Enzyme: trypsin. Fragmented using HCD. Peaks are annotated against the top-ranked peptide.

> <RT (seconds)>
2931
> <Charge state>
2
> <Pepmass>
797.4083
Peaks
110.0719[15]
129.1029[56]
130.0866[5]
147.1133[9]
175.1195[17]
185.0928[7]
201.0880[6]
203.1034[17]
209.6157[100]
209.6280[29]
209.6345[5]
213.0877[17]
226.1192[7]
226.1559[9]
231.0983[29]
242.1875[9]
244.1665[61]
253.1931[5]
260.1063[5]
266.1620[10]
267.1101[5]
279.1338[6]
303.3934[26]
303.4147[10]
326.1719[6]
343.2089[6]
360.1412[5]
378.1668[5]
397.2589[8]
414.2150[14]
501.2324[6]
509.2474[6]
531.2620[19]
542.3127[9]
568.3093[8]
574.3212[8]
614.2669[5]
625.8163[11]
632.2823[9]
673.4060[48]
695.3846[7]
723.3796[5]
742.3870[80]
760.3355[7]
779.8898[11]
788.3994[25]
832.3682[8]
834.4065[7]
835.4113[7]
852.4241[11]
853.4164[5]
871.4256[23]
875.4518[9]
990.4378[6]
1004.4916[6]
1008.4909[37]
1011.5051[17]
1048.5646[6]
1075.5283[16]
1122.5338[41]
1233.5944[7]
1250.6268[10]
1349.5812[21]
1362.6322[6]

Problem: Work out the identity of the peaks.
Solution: y1 +R (175.1195), y6 (742.3870), y7 +E (871.4256), y8 +H (1008.4909), y9 +N (1122.5338), y10 +K (1250.6268), y10^2 (625.8163), b2 +ET (231.0983), b6 (723.3796), b7 +E (852.4241), y7-H2O (853.4164), y10-NH3 (1233.5944), b2-H2O (213.0877), b3-H2O (326.1719), b5-H2O (568.3093), b7-H2O (834.4065), a2 (203.1034), a6 (695.3846), p-H2O^2 (788.3994), internal KNHE (509.2474), Imm-H (110.0719), b7-H2O iso1 (835.4113)

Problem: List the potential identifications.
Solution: ETIKNHEPNNLER
Probability: 99%
Alternatives: none
Apparently also in the isolation window: TEESAAESVDSKDPK [z=2] - y1 (147.1133), y2 (244.1665), b3 (360.1412), y5 (574.3212), y8 (875.4518), y9 (1004.4916), y10 (1075.5283), b13 (1349.5812)